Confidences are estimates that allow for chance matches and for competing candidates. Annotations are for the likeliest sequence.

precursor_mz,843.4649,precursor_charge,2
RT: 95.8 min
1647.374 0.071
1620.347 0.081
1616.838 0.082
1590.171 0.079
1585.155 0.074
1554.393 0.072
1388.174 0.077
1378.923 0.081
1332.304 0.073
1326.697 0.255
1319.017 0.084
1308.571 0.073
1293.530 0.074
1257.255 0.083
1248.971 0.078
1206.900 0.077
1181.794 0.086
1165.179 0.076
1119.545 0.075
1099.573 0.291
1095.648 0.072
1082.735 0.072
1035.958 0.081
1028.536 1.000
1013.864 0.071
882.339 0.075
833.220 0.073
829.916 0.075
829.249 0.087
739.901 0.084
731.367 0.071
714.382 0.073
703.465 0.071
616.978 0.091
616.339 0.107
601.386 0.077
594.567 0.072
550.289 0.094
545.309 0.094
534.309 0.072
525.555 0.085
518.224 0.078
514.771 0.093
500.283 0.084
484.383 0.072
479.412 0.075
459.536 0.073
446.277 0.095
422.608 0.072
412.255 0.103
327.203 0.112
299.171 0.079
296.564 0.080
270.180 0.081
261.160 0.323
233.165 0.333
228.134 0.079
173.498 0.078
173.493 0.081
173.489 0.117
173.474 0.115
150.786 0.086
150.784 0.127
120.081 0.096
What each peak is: [(120.081, "F immonium"), (228.134, "GGL internal"), (233.165, "a2"), (261.160, "b2"), (299.171, "GGLA internal"), (327.203, "VGGL internal"), (514.771, "y9^2"), (550.289, "y10^2"), (616.339, "y5"), (731.367, "y6"), (1028.536, "y9"), (1099.573, "y10"), (1326.697, "y13")]
Candidate: IFVGGLAPTVDEAQLR
Posterior probability: 0.90
Modifications: none; Chemical formula: C76H124N20O23; Monoisotopic mass: 1684.9148 Da; Precursor error: +0.3 ppm; Matched intensity: 41%; Protein's organism: Chlamydomonas reinhardtii; Neutral mass: 1684.915 Da

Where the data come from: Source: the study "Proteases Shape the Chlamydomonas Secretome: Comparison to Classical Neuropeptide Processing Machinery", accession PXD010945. Species of origin: Chlamydomonas reinhardtii. Experimental condition: material: soluble secretome of mating gametes; extract: SDS-PAGE gel slice, tryptic digest. Digestion enzyme: trypsin. Instrument for these spectra: Orbitrap Fusion.